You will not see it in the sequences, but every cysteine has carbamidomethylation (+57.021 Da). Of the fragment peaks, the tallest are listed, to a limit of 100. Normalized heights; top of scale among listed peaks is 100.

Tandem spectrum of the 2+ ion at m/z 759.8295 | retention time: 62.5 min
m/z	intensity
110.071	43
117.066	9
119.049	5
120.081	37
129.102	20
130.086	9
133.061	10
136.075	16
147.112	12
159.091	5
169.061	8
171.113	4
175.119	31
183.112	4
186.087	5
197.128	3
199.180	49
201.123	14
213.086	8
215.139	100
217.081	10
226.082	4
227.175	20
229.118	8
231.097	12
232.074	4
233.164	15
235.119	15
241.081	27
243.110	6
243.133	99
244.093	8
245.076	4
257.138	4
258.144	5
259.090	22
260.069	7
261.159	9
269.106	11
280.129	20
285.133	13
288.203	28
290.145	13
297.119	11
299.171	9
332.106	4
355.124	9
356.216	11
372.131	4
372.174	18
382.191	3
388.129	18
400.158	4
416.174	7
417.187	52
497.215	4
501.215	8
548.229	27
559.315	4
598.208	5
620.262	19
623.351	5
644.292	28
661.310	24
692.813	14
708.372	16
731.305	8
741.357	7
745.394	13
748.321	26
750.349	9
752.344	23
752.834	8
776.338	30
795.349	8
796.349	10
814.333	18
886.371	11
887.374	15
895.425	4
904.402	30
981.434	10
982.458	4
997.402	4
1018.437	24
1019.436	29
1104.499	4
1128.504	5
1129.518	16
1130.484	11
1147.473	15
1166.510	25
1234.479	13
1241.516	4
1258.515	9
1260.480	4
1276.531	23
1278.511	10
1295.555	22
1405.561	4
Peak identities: 110.07 is H immonium | 120.08 is F immonium | 133.06 is y(1) | 201.12 is DL-CO internal | 215.14 is a(2) | 226.08 is EN-H2O internal | 229.12 is DL internal | 231.10 is EE-CO internal | 241.08 is EE-H2O internal | 243.11 is NQ internal | 243.13 is b(2) | 244.09 is EN internal | 257.14 is HF-CO internal | 259.09 is EE internal | 269.11 is MH internal | 280.13 is y(2) | 285.13 is HF internal | 372.17 is b(3) | 382.19 is LMH internal | 400.16 is y(3)-NH3 | 416.17 is MHF internal | 417.19 is y(3) | 497.22 is DLMH internal | 501.22 is b(4) | 548.23 is y(4) | 620.26 is b(10)++ | 644.29 is y(5)-NH3 | 661.31 is y(5) | 776.34 is y(6) | 886.37 is y(7)-H2O | 887.37 is y(7)-NH3 | 904.40 is y(7) | 1018.44 is y(8) | 1019.44 is y(8) iso1 | 1147.47 is y(9) | 1258.52 is y(10)-H2O | 1276.53 is y(10) | 1405.56 is y(11)
Peptide call: IEEENQDLMHFN
Estimated probability: 99%
Not ruled out: none
Mods: none
Chemical formula: C64H95N17O24S
Mass error: -0.8 ppm
Bonds covered: 11 of 11
From protein: Glutamine and serine-rich protein 1 (QSER1, Q2KHR3)
Position in protein: 1059-1070
Neutral mass: 1517.644 Da
Order not fixed by the main ion series: none

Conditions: The origin of the sample is Homo sapiens. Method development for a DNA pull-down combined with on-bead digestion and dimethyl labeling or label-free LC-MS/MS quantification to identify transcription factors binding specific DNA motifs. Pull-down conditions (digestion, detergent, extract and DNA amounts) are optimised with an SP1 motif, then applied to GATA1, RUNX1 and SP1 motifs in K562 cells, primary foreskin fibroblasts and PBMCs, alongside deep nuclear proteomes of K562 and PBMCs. The sample: strain: K562; treatment: none (nuclear proteome); extract: nuclear extract, FASP digest; method: label-free, SAX fractionation; fraction: SAX pH 3. Fragmentation technique: HCD.